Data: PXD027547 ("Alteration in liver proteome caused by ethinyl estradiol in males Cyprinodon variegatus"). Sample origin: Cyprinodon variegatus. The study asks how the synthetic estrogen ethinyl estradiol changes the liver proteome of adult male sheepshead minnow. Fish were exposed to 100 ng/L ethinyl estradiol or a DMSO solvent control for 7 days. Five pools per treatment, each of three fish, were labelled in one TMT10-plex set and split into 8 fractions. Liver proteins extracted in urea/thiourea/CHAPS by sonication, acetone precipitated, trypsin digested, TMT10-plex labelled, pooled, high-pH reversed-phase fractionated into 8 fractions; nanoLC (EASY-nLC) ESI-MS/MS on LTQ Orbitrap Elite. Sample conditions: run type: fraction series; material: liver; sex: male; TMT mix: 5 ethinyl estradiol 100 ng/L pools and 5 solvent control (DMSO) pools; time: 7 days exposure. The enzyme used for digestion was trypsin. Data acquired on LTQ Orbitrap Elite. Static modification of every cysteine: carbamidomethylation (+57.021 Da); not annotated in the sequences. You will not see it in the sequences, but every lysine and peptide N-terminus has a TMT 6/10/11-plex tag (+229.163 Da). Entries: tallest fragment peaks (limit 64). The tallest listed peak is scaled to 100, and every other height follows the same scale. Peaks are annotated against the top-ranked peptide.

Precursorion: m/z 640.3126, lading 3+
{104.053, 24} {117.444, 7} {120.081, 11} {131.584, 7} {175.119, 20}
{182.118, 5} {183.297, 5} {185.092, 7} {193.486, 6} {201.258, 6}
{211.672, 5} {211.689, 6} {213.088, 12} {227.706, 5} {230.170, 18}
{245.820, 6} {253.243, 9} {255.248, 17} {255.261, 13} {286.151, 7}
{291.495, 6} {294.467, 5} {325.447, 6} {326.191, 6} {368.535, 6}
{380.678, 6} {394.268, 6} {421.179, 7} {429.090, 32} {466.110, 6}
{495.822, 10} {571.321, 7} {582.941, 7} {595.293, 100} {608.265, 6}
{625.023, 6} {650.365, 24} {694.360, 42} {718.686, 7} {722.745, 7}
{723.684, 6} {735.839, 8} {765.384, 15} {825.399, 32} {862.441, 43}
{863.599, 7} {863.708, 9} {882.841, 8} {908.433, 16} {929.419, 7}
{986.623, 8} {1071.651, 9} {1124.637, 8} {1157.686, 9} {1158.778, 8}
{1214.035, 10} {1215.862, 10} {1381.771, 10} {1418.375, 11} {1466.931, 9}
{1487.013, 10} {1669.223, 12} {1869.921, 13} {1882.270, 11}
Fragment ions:
y1+ 175.119
y5+ 650.365
y6+ 765.384
y7+ 862.441
b3+ 595.293
b4+ 694.360
b5+ 825.399
y2-NH3+ 286.151
b6-H2O+ 908.433
int(PD-CO) 185.092
int(PD) 213.088
imm(M) 104.053
imm(F) 120.081
intact tag 230.170
Leading candidate: YSDVMTMPDSFIQR
How sure: very high, 99%
Modified residues: only the fixed ones
Explained intensity: 47%
Source protein: Pyruvate kinase (A0A3Q2CNI3)
Species: Cyprinodon variegatus